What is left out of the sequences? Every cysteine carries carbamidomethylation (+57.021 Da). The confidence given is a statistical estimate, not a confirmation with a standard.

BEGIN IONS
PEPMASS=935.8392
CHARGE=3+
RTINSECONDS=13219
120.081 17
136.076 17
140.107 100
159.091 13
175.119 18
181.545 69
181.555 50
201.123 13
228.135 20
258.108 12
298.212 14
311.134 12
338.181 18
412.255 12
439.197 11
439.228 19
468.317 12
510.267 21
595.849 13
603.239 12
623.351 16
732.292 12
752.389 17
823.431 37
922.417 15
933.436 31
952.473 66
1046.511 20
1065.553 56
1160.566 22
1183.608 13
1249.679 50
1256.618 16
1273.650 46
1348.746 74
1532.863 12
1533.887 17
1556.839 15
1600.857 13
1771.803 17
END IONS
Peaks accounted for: y_1 175.12 | y_2 338.18 | y_3 439.23 | y_4 510.27 | y_5 623.35 | y_6 752.39 | y_7 823.43 | y_8 952.47 | y_9 1065.55 | y_10 1249.68 | y_11 1348.75 | y_12 1532.86 | b_8 933.44 | b_9 1046.51 | b_10 1160.57 | b_11 1273.65 | b_13 1556.84 | b_3-NH3 311.13 | b_4-H2O 439.20 | b_5-NH3 603.24 | b_6-NH3 732.29 | b_11-NH3 1256.62 | int. LN 228.14 | int. QE 258.11 | int. IK[+56.0262] 298.21 | int. NIK[+56.0262] 412.26 | int. K[+56.0262]VK[+56.0262] 468.32 | immonium Y 136.08
Leading candidate: QAQEYEALLNIK[+56.0262]VK[+56.0262]LEAEIATYR
Estimated confidence: 0.90
Elemental formula: C127H205N31O40
Calculated mass: 2804.4960 Da
Protein: Keratin, type I cytoskeletal 18 (KRT18, P05783)
Measured neutral mass: 2804.496 Da
Order taken from the database: Q1-L8

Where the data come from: The study's record names Escherichia coli and Homo sapiens. Sample details: strain: A549; material: cells; treatment: 4% formaldehyde fixation; dose: 1 mM labeling reagent; time: 30 min labeling; medium: Ham's F-12K with 10% FBS. Proteins were digested with trypsin. Spectra from Orbitrap Eclipse, fragmentation method HCD.